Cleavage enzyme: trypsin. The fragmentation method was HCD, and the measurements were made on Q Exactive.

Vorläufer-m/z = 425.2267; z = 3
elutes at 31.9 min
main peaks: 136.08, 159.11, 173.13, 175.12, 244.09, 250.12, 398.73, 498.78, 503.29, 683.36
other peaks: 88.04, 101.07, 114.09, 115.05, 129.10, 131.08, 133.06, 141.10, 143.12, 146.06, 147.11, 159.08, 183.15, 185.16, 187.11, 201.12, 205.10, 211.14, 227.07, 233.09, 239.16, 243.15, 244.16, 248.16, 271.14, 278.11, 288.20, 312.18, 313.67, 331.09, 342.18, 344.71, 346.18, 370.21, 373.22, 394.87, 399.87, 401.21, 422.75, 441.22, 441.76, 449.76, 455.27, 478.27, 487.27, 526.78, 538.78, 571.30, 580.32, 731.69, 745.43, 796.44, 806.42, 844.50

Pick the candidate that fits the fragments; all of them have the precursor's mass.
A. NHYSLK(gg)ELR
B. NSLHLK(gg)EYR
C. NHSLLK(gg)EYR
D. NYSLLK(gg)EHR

D (NYSLLK(gg)EHR). Matches among the b and y ions: 3 for A, 2 for B, 2 for C and 11 for D.

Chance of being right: 0.99
Fragment annotation: 175.12 = y1; 312.18 = y2; 441.22 = y3; 683.36 = y4; 342.18 = y4²⁺; 796.44 = y5; 398.73 = y5²⁺; 455.27 = y6²⁺; 498.78 = y7²⁺; 580.32 = y8²⁺; 278.11 = b2; 250.12 = a2; 136.08 = Y immonium